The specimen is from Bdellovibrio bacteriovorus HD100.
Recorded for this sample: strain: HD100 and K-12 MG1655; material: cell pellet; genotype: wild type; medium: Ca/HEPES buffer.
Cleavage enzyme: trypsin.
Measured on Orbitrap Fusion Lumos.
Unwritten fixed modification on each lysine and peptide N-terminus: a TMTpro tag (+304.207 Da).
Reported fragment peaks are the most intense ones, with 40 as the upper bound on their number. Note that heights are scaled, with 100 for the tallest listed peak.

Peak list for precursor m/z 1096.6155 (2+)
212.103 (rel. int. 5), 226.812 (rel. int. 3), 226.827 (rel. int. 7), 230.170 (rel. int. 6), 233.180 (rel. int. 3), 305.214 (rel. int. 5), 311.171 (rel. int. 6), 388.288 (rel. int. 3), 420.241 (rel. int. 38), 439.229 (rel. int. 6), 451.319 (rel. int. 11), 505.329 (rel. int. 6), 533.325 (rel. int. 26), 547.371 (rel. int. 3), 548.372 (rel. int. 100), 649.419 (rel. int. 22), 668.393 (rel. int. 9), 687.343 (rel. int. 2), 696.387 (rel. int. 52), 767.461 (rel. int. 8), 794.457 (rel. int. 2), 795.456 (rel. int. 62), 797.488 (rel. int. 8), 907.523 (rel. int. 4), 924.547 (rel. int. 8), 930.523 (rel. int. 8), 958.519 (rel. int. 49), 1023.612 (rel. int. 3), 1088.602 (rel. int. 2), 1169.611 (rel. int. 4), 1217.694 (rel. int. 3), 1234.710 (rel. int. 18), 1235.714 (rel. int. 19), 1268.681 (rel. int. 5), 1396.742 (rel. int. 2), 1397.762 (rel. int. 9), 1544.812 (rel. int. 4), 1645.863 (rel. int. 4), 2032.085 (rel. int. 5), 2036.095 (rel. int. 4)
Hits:
1. DIYVYPNVQFTPK (99%)
Molecular formula: C92[13C]14H160N18[15N]4O27
Calculated monoisotopic mass: 2191.2174 Da
Error: -0.5 ppm
Intensity explained: 89%
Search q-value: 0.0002
Species: Bdellovibrio bacteriovorus
Measured neutral mass: 2191.216 Da
Residues whose order the peaks leave open: P6-N7
Annotated peaks: 451.319 [y1]; 548.372 [y2]; 649.419 [y3]; 924.547 [y5]; 1023.612 [y6]; 1234.710 [y8]; 1397.762 [y9]; 420.241 [b1]; 533.325 [b2]; 696.387 [b3]; 795.456 [b4]; 958.519 [b5]; 1169.611 [b7]; 1268.681 [b8]; 1396.742 [b9]; 907.523 [y5-NH3]; 505.329 [a2]; 668.393 [a3]; 767.461 [a4]; 930.523 [a5]; 212.103 [int(PN)]; 311.171 [int(PNV)]; 439.229 [int(PNVQ)]; 687.343 [int(PNVQFT)]; 305.214 [intact tag]; 1235.714 [y8 isotope]